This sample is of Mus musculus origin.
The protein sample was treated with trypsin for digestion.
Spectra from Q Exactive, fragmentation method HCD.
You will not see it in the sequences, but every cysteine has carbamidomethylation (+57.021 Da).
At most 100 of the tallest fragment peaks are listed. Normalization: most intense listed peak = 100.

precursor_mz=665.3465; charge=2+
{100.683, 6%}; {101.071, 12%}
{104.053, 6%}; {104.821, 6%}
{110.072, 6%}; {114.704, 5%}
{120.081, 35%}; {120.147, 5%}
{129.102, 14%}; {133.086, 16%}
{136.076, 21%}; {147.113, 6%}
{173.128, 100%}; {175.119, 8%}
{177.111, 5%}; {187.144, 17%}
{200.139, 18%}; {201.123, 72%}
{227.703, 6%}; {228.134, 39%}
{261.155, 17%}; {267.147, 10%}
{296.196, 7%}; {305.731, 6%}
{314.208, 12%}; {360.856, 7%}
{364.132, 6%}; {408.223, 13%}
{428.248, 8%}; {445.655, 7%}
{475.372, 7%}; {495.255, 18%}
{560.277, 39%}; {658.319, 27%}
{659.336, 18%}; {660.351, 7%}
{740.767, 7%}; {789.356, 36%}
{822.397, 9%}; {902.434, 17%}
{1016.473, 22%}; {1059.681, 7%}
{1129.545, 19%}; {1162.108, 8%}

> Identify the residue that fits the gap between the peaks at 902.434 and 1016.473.
The gap comes to 114.039. The residue that fits is asparagine (N), residue mass 114.043.

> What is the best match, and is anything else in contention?
SIINIMYSFNK (confidence 99%)

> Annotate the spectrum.
104.053  immonium M
120.081  immonium F
129.102  y1-H2O
136.076  immonium Y
147.113  y1
173.128  a2
200.139  int(IN-CO)
201.123  b2
228.134  int(IN)
261.155  y2
296.196  b3-H2O
314.208  b3
408.223  y3
428.248  b4
495.255  y4
658.319  y5
789.356  y6
902.434  y7
1016.473  y8

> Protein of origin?
Mitochondrial outer membrane protein SLC25A46 (Slc25a46, Q9CQS4), residues 142 to 152.

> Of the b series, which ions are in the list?
b2, b3 and b4.

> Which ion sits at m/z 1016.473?
Assignment for m/z 1016.473: y8, i.e. the last 8 residues (NIMYSFNK), charge 1+.

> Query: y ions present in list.
y1, y2, y3, y4, y5, y6, y7 and y8.